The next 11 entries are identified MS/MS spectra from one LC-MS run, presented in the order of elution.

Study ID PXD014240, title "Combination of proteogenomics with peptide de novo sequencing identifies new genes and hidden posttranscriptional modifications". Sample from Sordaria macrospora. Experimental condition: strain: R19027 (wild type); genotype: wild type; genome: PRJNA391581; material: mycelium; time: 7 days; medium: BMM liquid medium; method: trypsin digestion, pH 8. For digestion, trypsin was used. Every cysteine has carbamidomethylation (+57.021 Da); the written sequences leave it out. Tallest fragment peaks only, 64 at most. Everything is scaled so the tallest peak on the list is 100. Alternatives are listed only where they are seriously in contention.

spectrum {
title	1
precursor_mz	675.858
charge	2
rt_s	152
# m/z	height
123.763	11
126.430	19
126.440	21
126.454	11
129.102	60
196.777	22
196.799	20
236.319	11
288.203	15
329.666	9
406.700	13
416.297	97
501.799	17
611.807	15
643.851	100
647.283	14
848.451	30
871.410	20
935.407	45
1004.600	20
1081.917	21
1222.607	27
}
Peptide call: KNLM[Oxidation]ETSDIRK
Reliability: 0.90
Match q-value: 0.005
Matched peaks: y1-H2O 129.10; y3 416.30; y10^2 611.81; parent-CH4SO^2 643.85; y7 848.45; b8-CH4SO 871.41; b8 935.41; y10 1222.61

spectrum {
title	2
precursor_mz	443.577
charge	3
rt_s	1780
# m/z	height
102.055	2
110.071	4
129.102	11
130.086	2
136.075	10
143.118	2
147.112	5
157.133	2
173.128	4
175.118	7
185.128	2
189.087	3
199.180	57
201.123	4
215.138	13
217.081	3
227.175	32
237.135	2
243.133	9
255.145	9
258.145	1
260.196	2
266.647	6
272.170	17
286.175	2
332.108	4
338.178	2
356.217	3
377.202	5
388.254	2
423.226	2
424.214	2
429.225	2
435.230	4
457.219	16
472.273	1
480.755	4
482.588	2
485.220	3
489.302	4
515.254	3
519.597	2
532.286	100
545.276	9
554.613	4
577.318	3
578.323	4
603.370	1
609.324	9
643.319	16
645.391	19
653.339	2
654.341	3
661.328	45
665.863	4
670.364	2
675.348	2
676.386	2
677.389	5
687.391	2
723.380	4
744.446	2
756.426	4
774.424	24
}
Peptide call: HVGYPVVTVTEK
Reliability: 0.90
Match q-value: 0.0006
Matched peaks: imm(E) 102.06; imm(H) 110.07; y1-H2O 129.10; y1-NH3 130.09; imm(Y) 136.08; y1 147.11; b2 237.14; y2-H2O 258.15; y3 377.20; a4 429.23; b4 457.22; y5 577.32; b6 653.34; y6 676.39

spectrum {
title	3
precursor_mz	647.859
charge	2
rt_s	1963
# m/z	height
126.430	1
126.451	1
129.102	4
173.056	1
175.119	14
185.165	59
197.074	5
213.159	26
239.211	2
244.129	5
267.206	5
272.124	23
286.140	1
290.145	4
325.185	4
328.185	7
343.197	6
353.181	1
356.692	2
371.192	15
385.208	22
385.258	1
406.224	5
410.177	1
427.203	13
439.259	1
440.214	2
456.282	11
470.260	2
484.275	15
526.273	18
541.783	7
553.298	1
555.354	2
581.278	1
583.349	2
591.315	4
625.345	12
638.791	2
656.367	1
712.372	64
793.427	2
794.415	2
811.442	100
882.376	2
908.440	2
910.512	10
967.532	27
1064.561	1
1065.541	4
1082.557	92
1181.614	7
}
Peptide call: IVDGVVSVVHDR
Reliability: 0.99
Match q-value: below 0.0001
Matched peaks: int(DG) 173.06; y1 175.12; a2 185.17; b2 213.16; int(VDG) 272.12; y2 290.15; b3 328.19; int(GVVS) 343.20; y6^2 356.69; int(VDGV) 371.19; b4 385.21; y7^2 406.22; y3-NH3 410.18; y3 427.20; a5 456.28; b5 484.28; y4 526.27; y10^2 541.78; b6 583.35; y11^2 591.32; y5 625.35; y6 712.37; y7-H2O 793.43; y7-NH3 794.42; y7 811.44; y8 910.51; y9 967.53; y10-NH3 1065.54; y10 1082.56; y11 1181.61

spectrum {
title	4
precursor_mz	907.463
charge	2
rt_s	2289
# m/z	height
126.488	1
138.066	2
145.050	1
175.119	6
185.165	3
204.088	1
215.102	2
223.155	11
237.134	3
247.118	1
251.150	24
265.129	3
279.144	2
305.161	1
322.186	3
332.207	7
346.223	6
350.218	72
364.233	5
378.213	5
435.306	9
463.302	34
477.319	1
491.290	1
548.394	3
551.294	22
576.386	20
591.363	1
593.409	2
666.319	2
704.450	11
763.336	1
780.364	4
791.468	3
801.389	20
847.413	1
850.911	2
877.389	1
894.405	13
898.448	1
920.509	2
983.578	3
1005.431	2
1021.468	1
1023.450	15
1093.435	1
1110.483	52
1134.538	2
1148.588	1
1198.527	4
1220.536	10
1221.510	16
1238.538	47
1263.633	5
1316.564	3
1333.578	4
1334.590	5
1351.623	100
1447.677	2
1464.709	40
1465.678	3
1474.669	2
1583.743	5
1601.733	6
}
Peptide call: LVHLLQSENNDTQFR
Reliability: 0.99
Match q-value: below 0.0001
Matched peaks: y1 175.12; a2 185.17; int(HL-CO) 223.16; int(VH) 237.13; int(HL) 251.15; y2-NH3 305.16; y2 322.19; b3-H2O 332.21; b3 350.22; int(HLL) 364.23; a4 435.31; b4 463.30; a5 548.39; y4 551.29; b5 576.39; y5 666.32; b6 704.45; y6-NH3 763.34; y6 780.36; b7 791.47; y13^2 801.39; y14^2 850.91; y7-NH3 877.39; y7 894.41; parent-H2O^2 898.45; b8 920.51; y8-H2O 1005.43; y8 1023.45; y9 1110.48; y10-H2O 1220.54; y10-NH3 1221.51; y10 1238.54; b11 1263.63; y11-NH3 1334.59; y11 1351.62; y12-NH3 1447.68; y12 1464.71; y13-H2O 1583.74

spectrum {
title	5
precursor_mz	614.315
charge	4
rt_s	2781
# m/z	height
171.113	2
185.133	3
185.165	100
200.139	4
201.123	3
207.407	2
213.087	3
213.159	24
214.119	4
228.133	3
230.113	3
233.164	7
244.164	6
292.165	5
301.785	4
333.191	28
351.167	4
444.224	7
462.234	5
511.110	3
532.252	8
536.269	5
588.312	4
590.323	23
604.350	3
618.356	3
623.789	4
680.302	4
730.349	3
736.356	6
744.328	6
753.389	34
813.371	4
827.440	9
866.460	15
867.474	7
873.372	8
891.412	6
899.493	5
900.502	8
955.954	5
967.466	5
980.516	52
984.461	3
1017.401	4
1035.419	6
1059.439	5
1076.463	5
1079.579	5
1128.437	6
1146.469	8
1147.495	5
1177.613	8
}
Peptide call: LVQTYRPDEEGSVNLYKEWK
Reliability: 0.90
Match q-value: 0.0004
Matched peaks: a2 185.17; int(VQ-CO) 200.14; int(PD) 213.09; b2 213.16; int(VN) 214.12; int(VQ) 228.13; int(QT) 230.11; int(YK) 292.17; y2 333.19; y3-H2O 444.22; y3 462.23; int(YRPD) 532.25; y4 590.32; y5-NH3 736.36; y5 753.39; y7 980.52; y8 1079.58

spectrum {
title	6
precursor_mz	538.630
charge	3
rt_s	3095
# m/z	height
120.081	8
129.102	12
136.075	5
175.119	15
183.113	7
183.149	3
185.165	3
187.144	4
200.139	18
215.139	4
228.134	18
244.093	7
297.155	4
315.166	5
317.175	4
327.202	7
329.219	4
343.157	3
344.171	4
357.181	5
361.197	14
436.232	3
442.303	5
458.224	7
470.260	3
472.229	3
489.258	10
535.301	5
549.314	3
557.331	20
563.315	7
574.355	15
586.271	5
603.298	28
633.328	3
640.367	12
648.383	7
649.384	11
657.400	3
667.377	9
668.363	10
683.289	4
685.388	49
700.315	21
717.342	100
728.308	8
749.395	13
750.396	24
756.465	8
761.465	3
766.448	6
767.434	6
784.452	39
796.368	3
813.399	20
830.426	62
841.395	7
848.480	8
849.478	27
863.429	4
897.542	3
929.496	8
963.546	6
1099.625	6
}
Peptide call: KVTLDQVLNNQWR
Reliability: 0.99
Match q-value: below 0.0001
Matched peaks: y1 175.12; int(TL-CO) 187.14; int(TL) 215.14; int(DQ) 244.09; int(VLN) 327.20; b3 329.22; y2-NH3 344.17; y2 361.20; b4 442.30; int(TLDQ) 458.22; y3-NH3 472.23; y3 489.26; b5 557.33; b10^2 563.32; y4-NH3 586.27; y4 603.30; b6-H2O 667.38; b6-NH3 668.36; b6 685.39; y5-NH3 700.32; y5 717.34; a7 756.47; b7-H2O 766.45; b7-NH3 767.43; b7 784.45; y6-NH3 813.40; y6 830.43; b8 897.54; y7 929.50
Apparently also in the isolation window: INSIVIFNR/2 at m/z 538.32, with b2 228.13; b3 315.17; y3 436.23; y4 549.31; y5 648.38; y6 761.47

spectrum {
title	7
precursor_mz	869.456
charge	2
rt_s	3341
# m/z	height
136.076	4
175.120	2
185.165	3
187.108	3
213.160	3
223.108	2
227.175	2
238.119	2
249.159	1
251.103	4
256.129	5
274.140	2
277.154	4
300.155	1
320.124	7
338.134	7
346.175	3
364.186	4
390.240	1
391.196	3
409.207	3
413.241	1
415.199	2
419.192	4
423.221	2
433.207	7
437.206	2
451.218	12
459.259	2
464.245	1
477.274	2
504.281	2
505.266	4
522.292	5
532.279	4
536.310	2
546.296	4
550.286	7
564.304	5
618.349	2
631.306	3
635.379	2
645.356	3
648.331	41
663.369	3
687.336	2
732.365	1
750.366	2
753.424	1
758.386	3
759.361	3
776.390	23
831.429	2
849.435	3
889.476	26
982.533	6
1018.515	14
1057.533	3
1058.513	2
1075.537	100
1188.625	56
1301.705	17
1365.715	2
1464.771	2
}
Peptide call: VSSYLLGEIQPSSTTR
Reliability: 0.99
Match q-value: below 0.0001
Matched peaks: imm(Y) 136.08; y1 175.12; b2 187.11; int(SY-CO) 223.11; int(LL) 227.18; int(YL-CO) 249.16; int(SY) 251.10; b3-H2O 256.13; b3 274.14; int(YL) 277.15; int(LGE) 300.16; int(SSY-H2O) 320.12; int(SSY) 338.13; int(SYL-H2O) 346.18; int(SYL) 364.19; int(YLL) 390.24; a4 409.21; int(LLGE) 413.24; b4-H2O 419.19; b4 437.21; int(SSYL) 451.22; y4 464.25; int(SYLL) 477.27; a5 522.29; b5-H2O 532.28; b5 550.29; y6-NH3 631.31; a6 635.38; b6-H2O 645.36; y6 648.33; b6 663.37; y7-H2O 758.39; y7-NH3 759.36; y7 776.39; b8-H2O 831.43; b8 849.44; y8 889.48; y9 1018.52; y10-H2O 1057.53; y10-NH3 1058.51; y10 1075.54; y11 1188.63; y12 1301.71; y13 1464.77

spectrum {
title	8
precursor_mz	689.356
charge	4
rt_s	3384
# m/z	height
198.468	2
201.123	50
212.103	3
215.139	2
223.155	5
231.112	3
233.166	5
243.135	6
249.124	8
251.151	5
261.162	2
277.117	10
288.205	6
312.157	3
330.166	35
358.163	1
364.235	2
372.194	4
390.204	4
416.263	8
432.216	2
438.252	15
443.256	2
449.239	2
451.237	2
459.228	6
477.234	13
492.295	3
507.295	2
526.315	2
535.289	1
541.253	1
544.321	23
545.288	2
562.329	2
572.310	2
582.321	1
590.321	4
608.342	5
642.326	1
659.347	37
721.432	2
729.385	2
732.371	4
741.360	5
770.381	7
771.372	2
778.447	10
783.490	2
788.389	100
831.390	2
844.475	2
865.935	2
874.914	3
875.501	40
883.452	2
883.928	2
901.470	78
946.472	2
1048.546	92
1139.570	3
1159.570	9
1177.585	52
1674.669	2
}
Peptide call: HIIQCTGGSGKPNMPTSIPGITGGVFK
Reliability: 0.90
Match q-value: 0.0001
Matched peaks: a2 223.16; b2 251.15; b3 364.24; y9^2 438.25; b4 492.30; y5 507.30; y6 608.34; y7 721.43; b14^2 741.36; y8 778.45; b16-H2O^2 831.39; b17-H2O^2 874.91; y9 875.50; b17^2 883.93; b11 1139.57

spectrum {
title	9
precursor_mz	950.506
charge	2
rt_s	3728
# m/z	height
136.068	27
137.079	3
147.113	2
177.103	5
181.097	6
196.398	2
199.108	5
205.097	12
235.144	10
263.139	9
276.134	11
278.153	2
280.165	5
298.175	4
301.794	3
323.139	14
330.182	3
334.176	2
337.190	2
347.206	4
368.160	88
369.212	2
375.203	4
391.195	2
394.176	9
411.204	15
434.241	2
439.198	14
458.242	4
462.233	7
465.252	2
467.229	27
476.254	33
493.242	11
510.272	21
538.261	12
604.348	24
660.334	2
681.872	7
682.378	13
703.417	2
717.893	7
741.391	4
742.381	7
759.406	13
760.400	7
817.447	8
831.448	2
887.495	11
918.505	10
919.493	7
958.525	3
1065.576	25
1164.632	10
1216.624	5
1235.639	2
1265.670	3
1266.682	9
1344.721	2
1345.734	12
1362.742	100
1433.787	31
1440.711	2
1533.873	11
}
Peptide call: GFYVAPTVFTNVKPTMK
Reliability: 0.99
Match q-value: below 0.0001
Matched peaks: y1 147.11; a2 177.10; int(PT-H2O) 181.10; int(PT) 199.11; b2 205.10; int(YV-CO) 235.14; int(YV) 263.14; y2 278.15; int(PTV-H2O) 280.17; int(PTV) 298.18; int(YVA) 334.18; b3 368.16; int(VAPT) 369.21; y4-H2O 458.24; int(VFTN) 462.23; b4 467.23; y4 476.25; a5 510.27; b5 538.26; y5 604.35; int(PTVFTN) 660.33; y12^2 681.87; y6 703.42; y8 918.51; y9 1065.58; y12-H2O 1344.72; y12 1362.74; y13 1433.79

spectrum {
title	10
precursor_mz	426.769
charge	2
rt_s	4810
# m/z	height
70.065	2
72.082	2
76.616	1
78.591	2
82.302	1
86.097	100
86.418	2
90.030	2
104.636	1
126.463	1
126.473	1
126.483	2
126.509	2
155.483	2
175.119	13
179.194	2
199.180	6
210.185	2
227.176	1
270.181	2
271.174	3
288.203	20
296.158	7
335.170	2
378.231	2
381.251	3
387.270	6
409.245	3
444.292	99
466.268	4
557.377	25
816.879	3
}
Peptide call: [Gln->pyro-Glu]-QALLGVLR
Reliability: 0.99
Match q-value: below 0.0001
Matched peaks: imm(V) 72.08; imm(L/I) 86.10; y1 175.12; int(LL-CO) 199.18; int(LL) 227.18; int(LGV) 270.18; y2-NH3 271.17; y2 288.20; b3 296.16; a4 381.25; y3 387.27; b4 409.25; y4 444.29; b5 466.27; y5 557.38

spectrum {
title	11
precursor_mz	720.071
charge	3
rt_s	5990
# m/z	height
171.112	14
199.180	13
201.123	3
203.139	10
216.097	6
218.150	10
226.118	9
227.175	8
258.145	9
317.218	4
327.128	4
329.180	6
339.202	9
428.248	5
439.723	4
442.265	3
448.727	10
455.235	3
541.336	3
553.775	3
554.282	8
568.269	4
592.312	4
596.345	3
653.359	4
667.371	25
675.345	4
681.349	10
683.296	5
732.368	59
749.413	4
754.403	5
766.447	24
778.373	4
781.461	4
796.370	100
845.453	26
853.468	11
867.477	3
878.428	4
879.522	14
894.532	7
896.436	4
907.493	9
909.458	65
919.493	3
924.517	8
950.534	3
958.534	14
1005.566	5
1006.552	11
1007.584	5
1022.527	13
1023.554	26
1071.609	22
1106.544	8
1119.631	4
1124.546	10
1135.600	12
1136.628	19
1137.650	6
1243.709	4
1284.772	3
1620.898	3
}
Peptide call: GLSPQITNLVIILGM[Oxidation]M[Oxidation]QVAK
Reliability: 0.99
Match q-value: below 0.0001
Matched peaks: b2 171.11; y2-NH3 201.12; y2 218.15; b3 258.15; y3 317.22; int(ITN) 329.18; int(PQI) 339.20; y4-NH3 428.25; int(ITNL) 442.27; y8^2 455.24; y5 592.31; b6 596.35; y6-CH4SO 675.35; y7-CH4SO 732.37; y7 796.37; y8-CH4SO 845.45; b9-NH3 907.49; y8 909.46; b9 924.52; y9-CH4SO 958.53; b10-H2O 1005.57; b10-NH3 1006.55; y9 1022.53; b11-NH3 1119.63